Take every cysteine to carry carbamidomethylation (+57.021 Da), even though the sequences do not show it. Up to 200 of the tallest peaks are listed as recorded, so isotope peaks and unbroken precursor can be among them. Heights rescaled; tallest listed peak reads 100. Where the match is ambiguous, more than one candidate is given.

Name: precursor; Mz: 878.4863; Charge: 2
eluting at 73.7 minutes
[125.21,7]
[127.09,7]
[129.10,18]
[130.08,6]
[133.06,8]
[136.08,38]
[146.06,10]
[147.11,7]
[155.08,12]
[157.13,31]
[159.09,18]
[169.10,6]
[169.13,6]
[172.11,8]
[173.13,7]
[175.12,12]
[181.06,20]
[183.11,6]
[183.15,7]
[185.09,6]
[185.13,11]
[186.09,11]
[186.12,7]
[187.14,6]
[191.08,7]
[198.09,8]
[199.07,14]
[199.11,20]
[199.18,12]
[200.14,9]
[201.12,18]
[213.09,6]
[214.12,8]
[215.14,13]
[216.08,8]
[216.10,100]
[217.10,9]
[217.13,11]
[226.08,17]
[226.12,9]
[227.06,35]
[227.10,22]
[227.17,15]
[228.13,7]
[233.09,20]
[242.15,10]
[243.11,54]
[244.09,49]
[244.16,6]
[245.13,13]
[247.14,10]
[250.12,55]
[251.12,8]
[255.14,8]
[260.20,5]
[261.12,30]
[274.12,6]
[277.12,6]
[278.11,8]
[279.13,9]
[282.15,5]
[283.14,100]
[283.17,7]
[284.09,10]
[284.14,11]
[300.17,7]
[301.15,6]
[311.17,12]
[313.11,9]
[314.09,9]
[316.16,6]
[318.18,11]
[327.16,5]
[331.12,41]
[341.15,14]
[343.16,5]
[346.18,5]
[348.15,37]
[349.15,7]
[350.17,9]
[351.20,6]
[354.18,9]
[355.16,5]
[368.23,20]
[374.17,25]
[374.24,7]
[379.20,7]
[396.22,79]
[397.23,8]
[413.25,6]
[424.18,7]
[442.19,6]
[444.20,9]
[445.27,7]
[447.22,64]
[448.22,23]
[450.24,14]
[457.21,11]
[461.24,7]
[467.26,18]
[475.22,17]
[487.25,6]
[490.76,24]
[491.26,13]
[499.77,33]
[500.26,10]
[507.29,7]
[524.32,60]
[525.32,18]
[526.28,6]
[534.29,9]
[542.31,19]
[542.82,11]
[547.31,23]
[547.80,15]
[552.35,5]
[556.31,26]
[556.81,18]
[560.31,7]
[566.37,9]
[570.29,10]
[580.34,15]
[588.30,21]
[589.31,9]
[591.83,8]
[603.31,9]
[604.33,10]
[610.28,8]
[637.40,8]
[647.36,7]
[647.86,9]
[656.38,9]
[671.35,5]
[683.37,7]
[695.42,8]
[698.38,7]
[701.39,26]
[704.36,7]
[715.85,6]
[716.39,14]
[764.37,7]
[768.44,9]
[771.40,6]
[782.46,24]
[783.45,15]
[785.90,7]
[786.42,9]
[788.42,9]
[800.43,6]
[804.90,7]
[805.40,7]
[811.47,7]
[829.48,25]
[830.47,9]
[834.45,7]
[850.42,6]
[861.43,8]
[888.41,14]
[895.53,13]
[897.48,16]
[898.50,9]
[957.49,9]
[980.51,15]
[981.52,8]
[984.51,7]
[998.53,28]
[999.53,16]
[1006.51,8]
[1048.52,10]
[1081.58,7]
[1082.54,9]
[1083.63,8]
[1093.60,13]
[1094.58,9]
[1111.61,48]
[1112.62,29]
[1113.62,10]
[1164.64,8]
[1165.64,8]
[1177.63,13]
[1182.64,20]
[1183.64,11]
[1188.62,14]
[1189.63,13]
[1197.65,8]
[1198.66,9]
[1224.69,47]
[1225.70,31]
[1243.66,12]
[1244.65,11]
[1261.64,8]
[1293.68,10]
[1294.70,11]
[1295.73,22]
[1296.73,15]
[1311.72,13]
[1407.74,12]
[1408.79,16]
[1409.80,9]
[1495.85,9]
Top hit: ALPGQLKPFETLLSQN [99%]
Error: +0.8 ppm | Protein: Glutathione S-transferase P (GSTP1, P09211) | Residues: 122-137 | Species: Homo sapiens | Observed mass: 1754.958 Da | Specificity: one end was not made by the enzyme | Residues whose order the peaks leave open: A1-L2, P3-Q5, P8-E10
Explained peaks:
133.06	y1
157.13	a2
185.13	b2
243.11	y2-H2O
244.09	y2-NH3
261.12	y2
331.12	y3-NH3
348.15	y3
349.15	y3 isotope
444.20	y4-NH3
450.24	b5-NH3
461.24	y4
467.26	b5
552.35	a6
556.31	y5-H2O
580.34	b6
591.83	b11++
786.42	y14++
834.45	y15-NH3++
1048.52	y9
1081.58	b10
1164.64	b11-H2O
1165.64	b11-H2O isotope
1182.64	b11
1183.64	b11 isotope
1295.73	b12
1408.79	b13
1409.80	b13 isotope
1495.85	b14

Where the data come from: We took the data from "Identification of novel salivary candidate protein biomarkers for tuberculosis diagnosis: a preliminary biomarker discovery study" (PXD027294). The sample derives from Homo sapiens. Experimental condition: material: saliva. The proteins were cleaved with trypsin. The spectra come from Q Exactive, and fragmentation was by HCD.